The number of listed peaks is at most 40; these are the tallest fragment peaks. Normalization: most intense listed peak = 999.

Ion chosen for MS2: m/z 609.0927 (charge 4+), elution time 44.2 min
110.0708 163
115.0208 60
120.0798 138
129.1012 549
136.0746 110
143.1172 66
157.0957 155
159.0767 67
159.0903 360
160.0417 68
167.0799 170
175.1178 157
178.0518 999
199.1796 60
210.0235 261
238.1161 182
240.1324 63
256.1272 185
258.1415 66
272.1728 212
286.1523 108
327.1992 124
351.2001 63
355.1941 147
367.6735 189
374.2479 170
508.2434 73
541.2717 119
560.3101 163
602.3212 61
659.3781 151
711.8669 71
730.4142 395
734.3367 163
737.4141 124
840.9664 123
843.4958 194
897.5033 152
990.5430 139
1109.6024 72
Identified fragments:
374.2479  y3
560.3101  y5
659.3781  y6
730.4142  y7
843.4958  y8
1109.6024  y10
840.9664  y15^2+
897.5033  y16^2+
990.5430  y17^2+
355.1941  b4
129.1012  y1-18
327.1992  a4
238.1161  int PSA-18
240.1324  int SAV-18
256.1272  int PSA
258.1415  int SAV
541.2717  int PSAVW
110.0708  Imm-H
159.0903  Imm-W
Candidate: VPSAVWIVDTKKEHIAVGEARK
Assignment confidence: 0.90
Could also be: none
Chemical formula: C110H181N31O31; Theoretical neutral mass: 2432.3540 Da; Mass error: -5.0 ppm; Intensity explained: 51%; Cleavages seen: 10 of 21

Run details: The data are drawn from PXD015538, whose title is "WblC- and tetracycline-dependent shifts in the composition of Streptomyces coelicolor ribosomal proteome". The sample under study is from Streptomyces coelicolor A3(2). Recorded for this sample: strain: A3(2); material: 70S ribosome fraction; genotype: wild type; treatment: untreated. Digest: trypsin. MS instrument: Q Exactive | fragmentation: HCD.